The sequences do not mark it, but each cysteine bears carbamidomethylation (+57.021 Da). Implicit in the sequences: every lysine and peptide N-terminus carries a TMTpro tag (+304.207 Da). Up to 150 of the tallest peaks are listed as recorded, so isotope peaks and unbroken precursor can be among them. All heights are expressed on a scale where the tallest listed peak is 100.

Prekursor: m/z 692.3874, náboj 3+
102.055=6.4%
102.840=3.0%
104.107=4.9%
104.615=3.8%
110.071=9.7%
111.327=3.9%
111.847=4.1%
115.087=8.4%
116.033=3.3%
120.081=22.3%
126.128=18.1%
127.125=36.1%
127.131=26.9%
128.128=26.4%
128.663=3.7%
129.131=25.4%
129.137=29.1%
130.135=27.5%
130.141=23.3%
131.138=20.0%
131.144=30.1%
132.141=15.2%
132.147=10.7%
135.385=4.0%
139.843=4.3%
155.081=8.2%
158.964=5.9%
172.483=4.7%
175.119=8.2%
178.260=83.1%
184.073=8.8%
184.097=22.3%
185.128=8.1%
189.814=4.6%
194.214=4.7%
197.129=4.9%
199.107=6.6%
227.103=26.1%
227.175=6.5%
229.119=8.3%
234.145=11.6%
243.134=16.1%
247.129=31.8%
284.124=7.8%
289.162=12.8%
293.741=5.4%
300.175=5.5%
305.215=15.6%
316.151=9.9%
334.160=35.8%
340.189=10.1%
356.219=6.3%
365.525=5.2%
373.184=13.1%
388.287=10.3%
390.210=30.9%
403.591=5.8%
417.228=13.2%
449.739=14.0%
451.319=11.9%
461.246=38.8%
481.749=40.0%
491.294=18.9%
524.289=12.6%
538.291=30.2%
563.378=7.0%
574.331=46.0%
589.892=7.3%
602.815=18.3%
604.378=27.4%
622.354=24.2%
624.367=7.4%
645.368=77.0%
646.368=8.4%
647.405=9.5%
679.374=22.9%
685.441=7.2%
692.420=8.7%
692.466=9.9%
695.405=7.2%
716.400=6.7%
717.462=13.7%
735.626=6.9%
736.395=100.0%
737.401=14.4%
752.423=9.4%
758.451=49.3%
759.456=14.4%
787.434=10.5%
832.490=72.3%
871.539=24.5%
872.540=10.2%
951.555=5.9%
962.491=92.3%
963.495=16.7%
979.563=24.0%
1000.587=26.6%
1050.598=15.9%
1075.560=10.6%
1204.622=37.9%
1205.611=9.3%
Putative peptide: W[+31.9898]VGGPEIELIAIATGGR 0.45
Measured neutral mass: 2074.140 Da
What each peak is:
b4: 736.395
b6: 962.491
y7: 645.368
y8: 758.451
y6: 574.331
y5: 461.246
b8: 1204.622
tag reporter: 127.125
y4: 390.210
tag reporter: 131.144
tag reporter: 129.137
tag reporter: 130.135
tag reporter: 127.131
y10: 1000.587
tag reporter: 128.128
int(PE): 227.103
tag reporter: 129.131
y9: 871.539
b2: 622.354
tag reporter: 130.141
b3: 679.374
tag reporter: 131.138
tag reporter: 126.128
b6+i: 963.495
int(EI): 243.134
tag ion: 305.215
tag reporter: 132.141
y8+i: 759.456
b4+i: 737.401
y4-NH3: 373.184
y3: 289.162
tag reporter: 132.147
y9+i: 872.540
int(PEI): 340.189
y7+i: 646.368
y1: 175.119
int(GP): 155.081
int(IA): 185.128
int(GPE): 284.124
int(PE-CO): 199.107
int(LI): 227.175
Imm-E: 102.055
int(IEL): 356.219

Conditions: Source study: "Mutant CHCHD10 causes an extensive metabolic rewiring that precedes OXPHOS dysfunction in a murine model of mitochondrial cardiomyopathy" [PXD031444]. Material from Mus musculus was analysed. Conditions of this sample: material: heart. Protease for the digest: trypsin. The mass spectrometer used was Orbitrap Fusion Lumos, with HCD as the fragmentation method.